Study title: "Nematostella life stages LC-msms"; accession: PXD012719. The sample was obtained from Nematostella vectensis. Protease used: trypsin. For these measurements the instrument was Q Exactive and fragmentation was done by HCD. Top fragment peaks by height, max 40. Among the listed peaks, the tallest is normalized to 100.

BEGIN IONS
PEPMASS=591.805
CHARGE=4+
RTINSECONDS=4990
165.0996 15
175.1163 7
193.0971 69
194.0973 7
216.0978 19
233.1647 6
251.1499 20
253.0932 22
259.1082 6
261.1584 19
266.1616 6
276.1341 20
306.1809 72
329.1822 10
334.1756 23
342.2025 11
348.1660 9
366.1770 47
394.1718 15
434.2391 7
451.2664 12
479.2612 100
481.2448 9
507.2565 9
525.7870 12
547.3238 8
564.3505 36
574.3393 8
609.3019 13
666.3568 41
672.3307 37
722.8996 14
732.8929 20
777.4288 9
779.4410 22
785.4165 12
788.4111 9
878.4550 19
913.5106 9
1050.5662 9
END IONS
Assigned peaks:
306.1809,a2
193.0971,a1
672.3307,y6
334.1756,b2
251.1499,int. IH
276.1341,int. FQ
732.8929,y13 2+
878.4550,y15 2+
261.1584,y2
216.0978,int. QS
609.3019,b4
785.4165,y7
525.7870,y9 2+
913.5106,y8
481.2448,b3
1050.5662,y9
788.4111,y14-NH3 2+
266.1616,int. HK
Candidates:
  [+57.0215]-YIFQYQSDVIHKIPNEANK, medium, 70%
  anything else, very low, 30%